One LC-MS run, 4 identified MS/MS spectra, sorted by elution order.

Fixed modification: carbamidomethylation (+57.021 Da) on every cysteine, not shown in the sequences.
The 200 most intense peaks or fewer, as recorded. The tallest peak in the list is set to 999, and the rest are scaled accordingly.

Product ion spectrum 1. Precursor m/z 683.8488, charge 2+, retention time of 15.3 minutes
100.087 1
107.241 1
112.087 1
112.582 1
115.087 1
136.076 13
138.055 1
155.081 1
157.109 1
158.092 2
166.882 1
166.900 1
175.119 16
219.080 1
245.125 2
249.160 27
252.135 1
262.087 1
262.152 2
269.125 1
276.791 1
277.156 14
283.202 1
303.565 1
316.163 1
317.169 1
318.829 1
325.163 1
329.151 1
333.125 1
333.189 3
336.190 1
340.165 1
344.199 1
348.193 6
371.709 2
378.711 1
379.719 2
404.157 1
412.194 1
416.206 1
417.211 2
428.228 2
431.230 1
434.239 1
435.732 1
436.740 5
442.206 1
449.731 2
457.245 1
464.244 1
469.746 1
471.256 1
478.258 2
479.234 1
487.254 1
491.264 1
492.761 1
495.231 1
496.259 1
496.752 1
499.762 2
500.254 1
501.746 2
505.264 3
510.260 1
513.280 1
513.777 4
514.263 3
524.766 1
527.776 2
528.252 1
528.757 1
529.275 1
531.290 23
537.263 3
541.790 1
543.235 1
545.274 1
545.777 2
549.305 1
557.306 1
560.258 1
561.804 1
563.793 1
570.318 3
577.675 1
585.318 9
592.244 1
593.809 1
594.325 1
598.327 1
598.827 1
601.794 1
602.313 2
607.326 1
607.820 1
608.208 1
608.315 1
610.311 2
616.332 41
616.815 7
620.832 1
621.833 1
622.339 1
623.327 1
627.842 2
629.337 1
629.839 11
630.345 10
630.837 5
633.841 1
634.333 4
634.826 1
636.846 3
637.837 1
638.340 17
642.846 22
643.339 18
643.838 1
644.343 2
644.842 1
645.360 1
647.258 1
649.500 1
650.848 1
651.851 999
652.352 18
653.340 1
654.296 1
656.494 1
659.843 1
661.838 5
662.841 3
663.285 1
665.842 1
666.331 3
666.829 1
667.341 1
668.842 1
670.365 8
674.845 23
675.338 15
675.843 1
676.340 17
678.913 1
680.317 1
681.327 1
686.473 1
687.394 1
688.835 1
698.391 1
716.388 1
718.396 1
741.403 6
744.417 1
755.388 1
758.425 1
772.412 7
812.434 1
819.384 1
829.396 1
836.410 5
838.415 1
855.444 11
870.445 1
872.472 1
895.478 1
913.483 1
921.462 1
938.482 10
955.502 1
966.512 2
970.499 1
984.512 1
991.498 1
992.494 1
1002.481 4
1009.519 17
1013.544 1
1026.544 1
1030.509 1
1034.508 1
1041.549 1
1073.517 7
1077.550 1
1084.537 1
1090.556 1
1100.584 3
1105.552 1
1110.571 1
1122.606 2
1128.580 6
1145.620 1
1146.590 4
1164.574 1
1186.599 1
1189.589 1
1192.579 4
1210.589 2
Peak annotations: 112.087 (imm R-17), 136.076 (imm Y), 157.109 (y1-18), 158.092 (y1-17), 175.119 (y1), 245.125 (y2-17), 249.160 (a2), 262.152 (y2), 277.156 (b2), 316.163 (y3-17), 333.189 (y3), 344.199 (y6^2), 348.193 (b3), 379.719 (y7^2), 417.211 (y4-17), 428.228 (y8-17^2), 431.230 (b4-64), 434.239 (y4), 436.740 (y8^2), 478.258 (y9-64^2), 495.231 (b4), 501.746 (y9-17^2), 510.260 (y9^2), 513.280 (y5-18), 513.777 (y10-64^2), 514.263 (y5-17), 531.290 (y5), 537.263 (y10-17^2), 545.274 (b5-64), 545.777 (y10^2), 570.318 (y11-64^2), 592.244 (b5-17), 593.809 (y11-17^2), 602.313 (y11^2), 651.851 (parent-64^2), 652.352 (parent-64^2 isotope), 663.285 (b6-17), 670.365 (y6-17), 674.845 (parent-18^2), 675.338 (parent-17^2), 675.843 (parent-17^2 isotope), 680.317 (b6), 687.394 (y6), 741.403 (y7-17), 758.425 (y7), 772.412 (b7-64), 819.384 (b7-17), 836.410 (b7), 855.444 (y8-17), 872.472 (y8), 955.502 (y9-64), 1002.481 (y9-17), 1026.544 (y10-64), 1034.508 (b9), 1041.549 (b10-64), 1073.517 (y10-17), 1077.550 (a10), 1090.556 (y10), 1105.552 (b10), 1128.580 (b11-64), 1186.599 (y11-17), 1192.579 (b11)
Leading candidate: YLAM[+15.9949]NARPTASR
Certainty: probable, 90%
Modified residues: oxidation on M4
Molecular formula: C57H95N19O18S
Backbone bonds with an ion: 11 of 11
Order not fixed by the main ion series: none

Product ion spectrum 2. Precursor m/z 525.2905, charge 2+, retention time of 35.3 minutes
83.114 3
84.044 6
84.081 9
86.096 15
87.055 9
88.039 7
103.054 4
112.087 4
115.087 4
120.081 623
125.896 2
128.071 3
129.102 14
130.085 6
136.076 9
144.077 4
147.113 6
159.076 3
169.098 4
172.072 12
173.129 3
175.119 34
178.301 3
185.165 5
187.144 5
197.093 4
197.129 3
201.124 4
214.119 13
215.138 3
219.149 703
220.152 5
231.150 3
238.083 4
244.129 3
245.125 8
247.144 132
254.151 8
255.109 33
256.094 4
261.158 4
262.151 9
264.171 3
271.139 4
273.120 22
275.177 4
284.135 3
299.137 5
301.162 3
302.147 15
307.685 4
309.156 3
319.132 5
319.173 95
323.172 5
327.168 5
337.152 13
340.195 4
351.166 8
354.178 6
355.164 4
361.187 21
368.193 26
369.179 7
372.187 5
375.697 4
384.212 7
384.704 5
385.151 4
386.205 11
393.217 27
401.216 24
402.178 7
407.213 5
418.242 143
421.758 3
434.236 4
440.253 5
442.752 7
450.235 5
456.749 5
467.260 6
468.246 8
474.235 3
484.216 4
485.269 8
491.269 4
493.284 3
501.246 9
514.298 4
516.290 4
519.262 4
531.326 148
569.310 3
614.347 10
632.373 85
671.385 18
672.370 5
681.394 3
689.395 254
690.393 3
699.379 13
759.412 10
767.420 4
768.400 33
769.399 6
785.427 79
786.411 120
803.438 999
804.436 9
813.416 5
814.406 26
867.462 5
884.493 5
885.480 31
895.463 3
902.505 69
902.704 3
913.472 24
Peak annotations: 86.096 (imm L/I), 87.055 (imm N), 112.087 (imm R-17), 120.081 (imm F), 144.077 (internal-NG-28), 159.076 (internal-GT), 172.072 (internal-NG), 175.119 (y1), 187.144 (internal-TI-28), 197.129 (internal-TI-18), 214.119 (internal-VN), 215.138 (internal-TI), 219.149 (a2), 220.152 (a2 isotope), 244.129 (internal-VGS), 245.125 (y2-17), 247.144 (b2), 255.109 (internal-NGT-18), 262.151 (y2), 271.139 (internal-VNG), 273.120 (internal-NGT), 301.162 (y3-18), 302.147 (y3-17), 307.685 (y6-18^2), 319.173 (y3), 361.187 (b3), 372.187 (internal-VNGT), 386.205 (internal-NGTI), 393.217 (y8-18^2), 401.216 (y4-17), 418.242 (y4), 442.752 (y9-18^2), 501.246 (b5-18), 514.298 (y5-17), 516.290 (parent-18^2), 519.262 (b5), 531.326 (y5), 632.373 (y6), 671.385 (y7-18), 672.370 (y7-17), 689.395 (y7), 690.393 (y7 isotope), 785.427 (y8-18), 786.411 (y8-17), 803.438 (y8), 804.436 (y8 isotope), 884.493 (y9-18), 885.480 (y9-17), 902.505 (y9)
Leading candidate: FVNGTIVGSR
Certainty: secure, 99%
Modified residues: none
Molecular formula: C46H76N14O14
Backbone bonds with an ion: 9 of 9
Order not fixed by the main ion series: none

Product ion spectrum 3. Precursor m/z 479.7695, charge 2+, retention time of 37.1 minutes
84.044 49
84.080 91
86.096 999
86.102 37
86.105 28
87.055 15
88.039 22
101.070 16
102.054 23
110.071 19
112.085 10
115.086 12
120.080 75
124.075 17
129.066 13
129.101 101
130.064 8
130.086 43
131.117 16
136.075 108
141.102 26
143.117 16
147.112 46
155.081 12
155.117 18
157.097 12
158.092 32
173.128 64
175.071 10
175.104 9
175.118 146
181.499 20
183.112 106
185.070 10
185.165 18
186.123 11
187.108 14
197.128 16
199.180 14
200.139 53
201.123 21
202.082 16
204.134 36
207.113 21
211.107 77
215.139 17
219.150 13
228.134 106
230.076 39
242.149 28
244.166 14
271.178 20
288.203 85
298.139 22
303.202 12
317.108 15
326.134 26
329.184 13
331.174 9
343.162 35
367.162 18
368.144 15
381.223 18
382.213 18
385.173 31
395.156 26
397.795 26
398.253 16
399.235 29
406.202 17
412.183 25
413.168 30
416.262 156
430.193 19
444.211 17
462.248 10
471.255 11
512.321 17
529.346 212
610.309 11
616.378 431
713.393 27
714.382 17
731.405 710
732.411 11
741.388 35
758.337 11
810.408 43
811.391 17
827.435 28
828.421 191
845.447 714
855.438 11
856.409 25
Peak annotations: 84.044 (imm Q-17), 86.096 (imm L/I), 87.055 (imm N), 88.039 (imm D), 101.070 (imm Q), 112.085 (imm R-17), 158.092 (y1-17), 173.128 (internal-SL-28), 175.118 (y1), 183.112 (internal-SL-18), 200.139 (a2), 201.123 (internal-SL), 202.082 (internal-ND-28), 211.107 (b2-17), 228.134 (b2), 230.076 (internal-ND), 242.149 (internal-LQ), 271.178 (y2-17), 288.203 (y2), 317.108 (internal-NDS), 326.134 (b3-17), 329.184 (internal-SLQ), 343.162 (b3), 398.253 (y3-18), 399.235 (y3-17), 412.183 (b4-18), 413.168 (b4-17), 416.262 (y3), 430.193 (b4), 444.211 (internal-DSLQ), 471.255 (parent-17^2), 512.321 (y4-17), 529.346 (y4), 616.378 (y5), 713.393 (y6-18), 714.382 (y6-17), 731.405 (y6), 732.411 (y6 isotope), 827.435 (y7-18), 828.421 (y7-17), 845.447 (y7)
Leading candidate: INDSLQLR
Certainty: secure, 99%
Modified residues: none
Molecular formula: C40H71N13O14
Backbone bonds with an ion: 7 of 7
Order not fixed by the main ion series: none

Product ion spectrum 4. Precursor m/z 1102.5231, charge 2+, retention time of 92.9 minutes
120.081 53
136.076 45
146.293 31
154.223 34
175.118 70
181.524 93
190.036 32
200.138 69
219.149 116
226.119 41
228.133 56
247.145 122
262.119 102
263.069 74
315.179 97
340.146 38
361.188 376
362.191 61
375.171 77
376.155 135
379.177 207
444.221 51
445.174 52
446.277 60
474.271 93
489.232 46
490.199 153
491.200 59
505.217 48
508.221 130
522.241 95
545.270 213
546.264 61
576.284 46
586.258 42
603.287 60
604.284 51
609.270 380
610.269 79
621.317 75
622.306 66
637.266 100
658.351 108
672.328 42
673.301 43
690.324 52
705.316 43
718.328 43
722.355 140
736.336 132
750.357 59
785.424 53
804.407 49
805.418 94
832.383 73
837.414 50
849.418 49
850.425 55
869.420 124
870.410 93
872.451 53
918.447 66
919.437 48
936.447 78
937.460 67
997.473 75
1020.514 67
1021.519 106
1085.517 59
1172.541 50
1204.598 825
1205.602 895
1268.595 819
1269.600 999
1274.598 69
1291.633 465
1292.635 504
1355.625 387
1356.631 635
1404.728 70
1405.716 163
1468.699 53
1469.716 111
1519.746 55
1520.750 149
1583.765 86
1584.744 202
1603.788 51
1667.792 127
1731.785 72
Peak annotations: 120.081 (imm F), 175.118 (y1), 219.149 (a2), 247.145 (b2), 315.179 (y3-64), 361.188 (b3), 362.191 (b3 isotope), 375.171 (internal-NLM[+15.9949]), 376.155 (internal-LM[+15.9949]D), 379.177 (y3), 444.221 (y4-64), 446.277 (a4), 474.271 (b4), 490.199 (y4-18), 491.200 (y4-18 isotope), 508.221 (y4), 522.241 (internal-FNLM[+15.9949]), 545.270 (y5-64), 603.287 (b5-18), 609.270 (y5), 610.269 (y5 isotope), 621.317 (b5), 658.351 (y6-64), 705.316 (y6-17), 718.328 (b6-18), 722.355 (y6), 736.336 (b6), 785.424 (b7-64), 805.418 (y7-64), 832.383 (b7-17), 849.418 (b7), 869.420 (y7), 872.451 (b8-64), 918.447 (b8-18), 919.437 (b8-17), 936.447 (b8), 997.473 (y8), 1020.514 (y9-64), 1204.598 (y11-64), 1205.602 (y11-64 isotope), 1268.595 (y11), 1269.600 (y11 isotope), 1291.633 (y12-64), 1292.635 (y12-64 isotope), 1355.625 (y12), 1356.631 (y12 isotope), 1468.699 (y13), 1519.746 (y14-64), 1583.765 (y14)
Leading candidate: VFNLM[+15.9949]DLSPSSQFITEGM[+15.9949]R
Certainty: secure, 99%
Modified residues: oxidation on M5 and oxidation on M18
Molecular formula: C95H150N24O32S2
Backbone bonds with an ion: 14 of 18
Order not fixed by the main ion series: V1-F2, P9-S11, G17-M18

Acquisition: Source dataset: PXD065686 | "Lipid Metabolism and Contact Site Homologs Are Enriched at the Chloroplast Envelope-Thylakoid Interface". The sample material stems from Lathyrus oleraceus. Sample details: material: chloroplast membrane fraction; extract: sucrose gradient membrane fraction, in-gel tryptic digest. The digesting enzyme was trypsin. Mass spectrometer: Orbitrap Eclipse.